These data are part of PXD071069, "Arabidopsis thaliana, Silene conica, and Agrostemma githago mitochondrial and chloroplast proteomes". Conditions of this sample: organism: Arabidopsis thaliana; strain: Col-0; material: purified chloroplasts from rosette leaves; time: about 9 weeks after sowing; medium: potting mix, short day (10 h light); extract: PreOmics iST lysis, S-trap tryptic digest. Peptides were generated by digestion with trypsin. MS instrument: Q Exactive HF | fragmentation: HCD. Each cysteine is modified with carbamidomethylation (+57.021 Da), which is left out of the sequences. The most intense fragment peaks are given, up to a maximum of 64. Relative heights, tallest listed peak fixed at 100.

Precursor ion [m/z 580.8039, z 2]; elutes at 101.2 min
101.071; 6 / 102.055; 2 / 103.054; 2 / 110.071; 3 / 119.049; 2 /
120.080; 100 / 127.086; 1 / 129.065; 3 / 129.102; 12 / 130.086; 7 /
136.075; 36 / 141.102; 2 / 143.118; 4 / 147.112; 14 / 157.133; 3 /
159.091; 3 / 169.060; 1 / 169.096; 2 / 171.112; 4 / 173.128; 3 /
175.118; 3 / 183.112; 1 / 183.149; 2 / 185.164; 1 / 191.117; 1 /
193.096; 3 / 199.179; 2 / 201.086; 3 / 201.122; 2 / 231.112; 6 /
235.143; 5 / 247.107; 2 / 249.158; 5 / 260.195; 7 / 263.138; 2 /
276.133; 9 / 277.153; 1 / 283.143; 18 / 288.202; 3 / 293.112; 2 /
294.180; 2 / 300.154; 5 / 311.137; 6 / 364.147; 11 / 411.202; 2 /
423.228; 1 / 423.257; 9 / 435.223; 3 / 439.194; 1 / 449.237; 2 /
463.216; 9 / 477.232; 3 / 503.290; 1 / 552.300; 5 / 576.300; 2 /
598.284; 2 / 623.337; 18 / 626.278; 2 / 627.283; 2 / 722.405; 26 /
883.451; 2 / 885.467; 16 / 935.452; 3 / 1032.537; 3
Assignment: GAFYVAEYIK (almost certain, 99%)
Modified residues: none
Formula: C57H81N11O15
Mass error: +1.6 ppm
Intensity explained: 83%
Precursor neutral mass: 1159.593 Da
Ions assigned: [(147.112, "y1"), (260.195, "y2"), (423.257, "y3"), (552.300, "y4"), (623.337, "y5"), (722.405, "y6"), (885.467, "y7"), (1032.537, "y8"), (129.065, "b2"), (276.133, "b3"), (439.194, "b4"), (129.102, "y1-H2O"), (130.086, "y1-NH3"), (101.071, "a2"), (411.202, "a4"), (143.118, "internal VA-CO"), (171.112, "internal VA"), (201.086, "internal AE"), (235.143, "internal YV-CO"), (249.158, "internal YI-CO"), (263.138, "internal YV"), (277.153, "internal YI"), (283.143, "internal FY-CO"), (293.112, "internal EY"), (300.154, "internal VAE"), (311.137, "internal FY"), (364.147, "internal AEY"), (463.216, "internal YVAE"), (477.232, "internal AEYI"), (102.055, "immonium E"), (120.080, "immonium F"), (136.075, "immonium Y")]